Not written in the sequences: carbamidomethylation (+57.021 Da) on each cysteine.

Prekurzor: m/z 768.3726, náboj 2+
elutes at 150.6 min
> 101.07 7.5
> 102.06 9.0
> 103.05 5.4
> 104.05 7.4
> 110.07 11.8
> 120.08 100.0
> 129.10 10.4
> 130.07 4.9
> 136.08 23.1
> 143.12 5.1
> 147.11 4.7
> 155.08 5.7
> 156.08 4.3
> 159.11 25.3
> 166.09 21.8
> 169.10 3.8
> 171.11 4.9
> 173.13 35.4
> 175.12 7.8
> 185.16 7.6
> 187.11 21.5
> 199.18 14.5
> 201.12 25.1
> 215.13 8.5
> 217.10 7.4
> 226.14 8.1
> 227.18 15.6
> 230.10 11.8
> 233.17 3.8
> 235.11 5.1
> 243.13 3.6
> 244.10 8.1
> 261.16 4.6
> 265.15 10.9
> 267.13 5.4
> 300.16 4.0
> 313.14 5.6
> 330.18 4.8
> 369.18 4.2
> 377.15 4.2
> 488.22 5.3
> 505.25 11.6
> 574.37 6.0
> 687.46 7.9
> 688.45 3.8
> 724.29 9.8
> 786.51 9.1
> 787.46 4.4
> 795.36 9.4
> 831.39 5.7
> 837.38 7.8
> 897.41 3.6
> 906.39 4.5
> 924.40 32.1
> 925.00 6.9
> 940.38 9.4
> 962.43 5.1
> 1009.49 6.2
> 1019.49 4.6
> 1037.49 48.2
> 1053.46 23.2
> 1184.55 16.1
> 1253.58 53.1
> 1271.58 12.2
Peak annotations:
- imm F, 120.08
- b12-H2O, 1253.58
- b10, 1037.49
- a2, 173.13
- b9, 924.40
- b2, 201.12
- y1, 166.09
- b11, 1184.55
- b12, 1271.58
- imm H, 110.07
- y2, 265.15
- b8, 795.36
- imm E, 102.06
- internal-FS-H2O, 217.10
- a10, 1009.49
- internal-IG-CO, 143.12
- internal-FS, 235.11
- internal-IG, 171.11
- internal-LF, 261.16
- b10-H2O, 1019.49
- b9-H2O, 906.39
- internal-LF-CO, 233.17
- internal-EL, 243.13
Potential peptides:
1. TVIGDHGDELFSVF (0.99)
Chemical formula: C70H102N16O23
Precursor error: +0.2 ppm
Explained intensity: 55%
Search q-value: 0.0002
Protein match: Liver carboxylesterase 1 (CES1, P23141)
Position in protein: 463-476
Taxon: Homo sapiens
Neutral mass: 1534.731 Da
Cleavage: one end was not made by the enzyme
Stretches of unproven order: T1-V2, I3-D8

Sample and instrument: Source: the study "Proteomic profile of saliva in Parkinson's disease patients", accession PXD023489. The sample comes from Homo sapiens. The sample: material: saliva. Proteolytic enzyme: trypsin. Recorded on Q Exactive.